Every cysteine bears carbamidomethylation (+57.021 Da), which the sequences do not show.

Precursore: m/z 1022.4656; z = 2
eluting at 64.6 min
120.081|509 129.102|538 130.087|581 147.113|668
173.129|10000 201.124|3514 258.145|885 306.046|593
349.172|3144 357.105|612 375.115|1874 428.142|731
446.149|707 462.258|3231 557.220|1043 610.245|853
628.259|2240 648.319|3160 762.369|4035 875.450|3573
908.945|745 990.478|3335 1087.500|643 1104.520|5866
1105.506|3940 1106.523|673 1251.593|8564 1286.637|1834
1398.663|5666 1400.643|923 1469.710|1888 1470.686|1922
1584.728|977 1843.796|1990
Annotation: {"a2": 173.13, "y11": 1251.59, "y10": 1104.52, "y12": 1398.66, "y7": 762.37, "y8": 875.45, "b2": 201.12, "y9": 990.48, "y4": 462.26, "y6": 648.32, "y3": 349.17, "b7-H2O": 628.26, "y17": 1843.80, "y13": 1469.71, "int GSDD": 375.12, "b6-H2O": 557.22, "y14": 1584.73, "b3": 258.15, "y1": 147.11, "y10-NH3": 1087.50, "y1-NH3": 130.09, "y1-H2O": 129.10, "imm F": 120.08}
First choice: TVGSDDAFFNDLNGELSDK 99%
Calculated monoisotopic mass: 2042.9069 Da | Bond coverage: 14 of 18 | Protein: NADH-quinone oxidoreductase subunit B (nuoB, Q57DV0) | Residues: 26-44 | Observed mass: 2042.917 Da

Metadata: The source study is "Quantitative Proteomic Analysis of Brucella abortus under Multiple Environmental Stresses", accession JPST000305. The sample was obtained from Brucella abortus. Recorded for this sample: strain: 104-M; material: cells. Protease: trypsin. The instrument used was Q Exactive.